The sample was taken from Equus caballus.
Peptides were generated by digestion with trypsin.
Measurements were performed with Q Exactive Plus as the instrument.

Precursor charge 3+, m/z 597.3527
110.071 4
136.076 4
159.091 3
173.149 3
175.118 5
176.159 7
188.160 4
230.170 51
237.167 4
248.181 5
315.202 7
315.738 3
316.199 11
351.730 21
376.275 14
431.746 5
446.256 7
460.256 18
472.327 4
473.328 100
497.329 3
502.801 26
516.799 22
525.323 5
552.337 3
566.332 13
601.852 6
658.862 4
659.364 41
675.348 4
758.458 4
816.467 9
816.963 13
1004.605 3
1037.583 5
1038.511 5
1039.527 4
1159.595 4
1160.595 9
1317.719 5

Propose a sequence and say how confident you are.
1. [TMT6plex]-K[TMT6plex]DC[Carbamidomethyl]GIVADPK[TMT6plex], 99%

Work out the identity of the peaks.
m/z 230.170: cleaved tag
m/z 237.167: y2^2
m/z 351.730: b2^2
m/z 376.275: y1
m/z 431.746: b3^2
m/z 460.256: b4^2
m/z 473.328: y2
m/z 516.799: b5^2
m/z 566.332: b6^2
m/z 601.852: b7^2
m/z 659.364: b8^2
m/z 758.458: y5
m/z 1317.719: b8

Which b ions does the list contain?
b2, b3, b4, b5, b6, b7 and b8.

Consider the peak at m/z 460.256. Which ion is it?
What appears at m/z 460.256 is b4^2, namely the first 4 residues (KDCG), charge 2+.

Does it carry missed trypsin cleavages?
Missed cleavage count: 1; located after K1.

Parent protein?
Fc gamma binding protein (FCGBP, A0A3Q2I7S8), residues 766 to 775.